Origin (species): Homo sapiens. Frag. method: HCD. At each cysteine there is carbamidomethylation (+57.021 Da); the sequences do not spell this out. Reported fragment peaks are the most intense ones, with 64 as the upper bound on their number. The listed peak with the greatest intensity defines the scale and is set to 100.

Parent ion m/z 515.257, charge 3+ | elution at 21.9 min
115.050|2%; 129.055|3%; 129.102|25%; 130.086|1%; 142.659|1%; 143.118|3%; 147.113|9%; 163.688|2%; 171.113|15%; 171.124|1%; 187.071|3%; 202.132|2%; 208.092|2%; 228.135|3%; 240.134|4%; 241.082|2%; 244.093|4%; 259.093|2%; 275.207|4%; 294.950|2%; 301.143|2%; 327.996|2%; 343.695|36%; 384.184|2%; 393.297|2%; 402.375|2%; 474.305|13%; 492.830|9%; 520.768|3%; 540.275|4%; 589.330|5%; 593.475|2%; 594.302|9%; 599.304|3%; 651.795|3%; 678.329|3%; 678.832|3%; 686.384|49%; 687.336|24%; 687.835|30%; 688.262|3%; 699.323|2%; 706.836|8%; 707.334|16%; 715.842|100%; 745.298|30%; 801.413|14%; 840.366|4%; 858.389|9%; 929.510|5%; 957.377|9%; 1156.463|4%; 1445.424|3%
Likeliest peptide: LGGEEEKDPDAQKK
Chance of being right: 99%
PTMs: none
Molecular formula: C64H106N18O26
Calculated monoisotopic mass: 1542.7526 Da
Intensity explained: 82%
Bonds covered: 11 of 13
From protein: Complexin-2 (CPLX2, Q6PUV4)
Organism: Homo sapiens
Order taken from the database: A11-Q12
Identified fragments:
115.050|2% int. GG; 129.055|3% ?; 129.102|25% y1-H2O; 130.086|1% y1-NH3; 142.659|1% ?; 143.118|3% a2; 147.113|9% y1; 163.688|2% ?; 171.113|15% b2; 171.124|1% ?; 187.071|3% int. GE; 202.132|2% ?; 208.092|2% ?; 228.135|3% b3; 240.134|4% ?; 241.082|2% int. EE-H2O; 244.093|4% int. GGE; 259.093|2% int. EE; 275.207|4% y2; 294.950|2% ?; 301.143|2% ?; 327.996|2% ?; 343.695|36% y6(2+); 384.184|2% ?; 393.297|2% ?; 402.375|2% ?; 474.305|13% y4; 492.830|9% ?; 520.768|3% y9-H2O(2+); 540.275|4% int. PDAQK; 589.330|5% y5; 593.475|2% ?; 594.302|9% y10(2+); 599.304|3% ?; 651.795|3% ?; 678.329|3% y12-H2O(2+); 678.832|3% y12-H2O(2+) isotope; 686.384|49% y6; 687.336|24% y12(2+); 687.835|30% y12(2+) isotope; 688.262|3% ?; 699.323|2% b13(2+); 706.836|8% y13-H2O(2+); 707.334|16% y13-NH3(2+); 715.842|100% y13(2+); 745.298|30% ?; 801.413|14% y7; 840.366|4% b8-H2O; 858.389|9% b8; 929.510|5% y8; 957.377|9% ?; 1156.463|4% ?; 1445.424|3% ?